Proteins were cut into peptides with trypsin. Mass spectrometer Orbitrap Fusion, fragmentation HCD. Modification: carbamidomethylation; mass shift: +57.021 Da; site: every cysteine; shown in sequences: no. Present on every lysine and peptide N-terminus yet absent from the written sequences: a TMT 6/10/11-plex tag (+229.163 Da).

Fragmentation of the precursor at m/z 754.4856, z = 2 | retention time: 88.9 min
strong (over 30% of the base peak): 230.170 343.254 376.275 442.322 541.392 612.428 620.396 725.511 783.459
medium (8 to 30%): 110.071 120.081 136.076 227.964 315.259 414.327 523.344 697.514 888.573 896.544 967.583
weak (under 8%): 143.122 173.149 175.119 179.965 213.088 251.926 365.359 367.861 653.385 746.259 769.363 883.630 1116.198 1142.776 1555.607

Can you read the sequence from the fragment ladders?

The precursor ion (m/z 754.4856, charge 2+) has a neutral mass of 1506.957 Da.

The y series goes from the C-terminus, and its starting value is water plus a proton (19.018):
y1 376.275: +357.257 = K(+229.16)
y2 523.344: +147.069 = F
y3 620.396: +97.052 = P
y4 783.459: +163.063 = Y
y5 896.544: +113.085 = L/I
y6 967.583: +71.039 = A
Last y -> MH+ (whole peptide): 540.38 = an unresolved gap

b-ion ladder, read starting at the N-terminus, from a single proton (1.007):
b1 343.254: +342.247 = L/I with the terminal +229.16
b2 442.322: +99.068 = V
b3 541.392: +99.070 = V
b4 612.428: +71.036 = A
b5 725.511: +113.083 = L/I
b6 888.573: +163.062 = Y
Last b -> MH+ - H2O (whole peptide): 601.38 = an unresolved gap

The assignment is LVVALYPFK, and calculation gives its mass as 1506.958 Da. These steps cannot tell L from I.

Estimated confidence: 0.99
Explained peaks: 120.081: F immonium, 136.076: Y immonium, 230.170: whole tag, 315.259: a1, 343.254: b1, 376.275: y1, 414.327: a2, 442.322: b2, 523.344: y2, 541.392: b3, 612.428: b4, 620.396: y3, 697.514: a5, 725.511: b5, 783.459: y4, 888.573: b6, 896.544: y5, 967.583: y6